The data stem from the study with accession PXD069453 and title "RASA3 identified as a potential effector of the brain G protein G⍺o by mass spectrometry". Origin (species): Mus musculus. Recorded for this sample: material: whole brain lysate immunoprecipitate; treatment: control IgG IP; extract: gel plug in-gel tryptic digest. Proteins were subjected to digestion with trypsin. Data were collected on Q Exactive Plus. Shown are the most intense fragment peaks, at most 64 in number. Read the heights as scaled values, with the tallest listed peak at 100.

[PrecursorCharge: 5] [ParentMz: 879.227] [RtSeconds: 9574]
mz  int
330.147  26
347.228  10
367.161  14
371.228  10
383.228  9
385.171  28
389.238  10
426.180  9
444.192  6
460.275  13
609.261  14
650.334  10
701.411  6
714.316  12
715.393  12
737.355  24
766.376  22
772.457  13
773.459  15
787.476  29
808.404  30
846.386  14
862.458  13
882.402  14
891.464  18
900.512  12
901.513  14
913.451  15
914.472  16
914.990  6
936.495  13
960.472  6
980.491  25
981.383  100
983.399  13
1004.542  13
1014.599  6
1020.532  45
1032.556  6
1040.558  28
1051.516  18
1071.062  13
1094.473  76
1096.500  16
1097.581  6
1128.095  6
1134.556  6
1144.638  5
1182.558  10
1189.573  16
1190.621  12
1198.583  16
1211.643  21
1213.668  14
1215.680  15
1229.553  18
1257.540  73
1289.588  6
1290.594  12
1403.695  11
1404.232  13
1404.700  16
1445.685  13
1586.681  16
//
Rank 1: RSDSYQEDIYPMTPGTEPALTPDEWLGGINRDPVLMSLK
Confidence in the match: 90%
Mods: none
Formula: C193H299N49O64S2
Calculated mass: 4391.1090 Da
Explained intensity: 41%
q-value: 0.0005
Taxon: Mus musculus
Order not shown by the fragments: R1-Y5, Q6-D8, P11-T13, P14-E17, P18-L20, P22-D32, P33-M36, S37-K39
Explained peaks:
PMT internal 330.147
y3 347.228
PALT internal 383.228
PGTE internal 385.171
b5 609.261
y7 787.476
b8 981.383
y18++ 1020.532
y19++ 1071.062
b9 1094.473
y22++ 1211.643
b10 1257.540
b13 1586.681